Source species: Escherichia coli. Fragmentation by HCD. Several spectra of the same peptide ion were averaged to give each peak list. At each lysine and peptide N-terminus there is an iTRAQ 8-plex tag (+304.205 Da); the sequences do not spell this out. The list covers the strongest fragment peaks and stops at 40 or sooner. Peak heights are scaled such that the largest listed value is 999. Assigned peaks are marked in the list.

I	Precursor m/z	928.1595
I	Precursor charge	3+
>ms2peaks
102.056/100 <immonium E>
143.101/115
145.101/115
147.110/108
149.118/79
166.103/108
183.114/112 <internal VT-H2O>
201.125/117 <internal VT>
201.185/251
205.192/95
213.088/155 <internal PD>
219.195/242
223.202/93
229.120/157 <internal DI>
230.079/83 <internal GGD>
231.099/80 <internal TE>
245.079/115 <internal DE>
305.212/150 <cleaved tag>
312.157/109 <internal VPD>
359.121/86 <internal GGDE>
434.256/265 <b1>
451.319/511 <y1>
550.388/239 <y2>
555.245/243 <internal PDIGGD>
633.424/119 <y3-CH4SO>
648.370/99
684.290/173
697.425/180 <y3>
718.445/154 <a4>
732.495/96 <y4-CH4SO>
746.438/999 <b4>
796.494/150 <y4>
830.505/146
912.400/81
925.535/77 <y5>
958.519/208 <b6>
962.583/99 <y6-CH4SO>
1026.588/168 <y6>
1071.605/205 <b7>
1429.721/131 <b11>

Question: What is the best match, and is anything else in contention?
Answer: EVNVPDIGGDEVEVTEVM(ox)VK, secure, 99%

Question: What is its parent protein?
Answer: Dihydrolipoyllysine-residue acetyltransferase component of pyruvate dehydrogenase complex (aceF, P06959), residues 208 to 227.

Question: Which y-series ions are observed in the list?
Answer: y1, y2, y3, y4, y5 and y6.

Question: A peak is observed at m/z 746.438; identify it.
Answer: The peak at m/z 746.438 is b4: the first 4 residues (EVNV), charge 1+.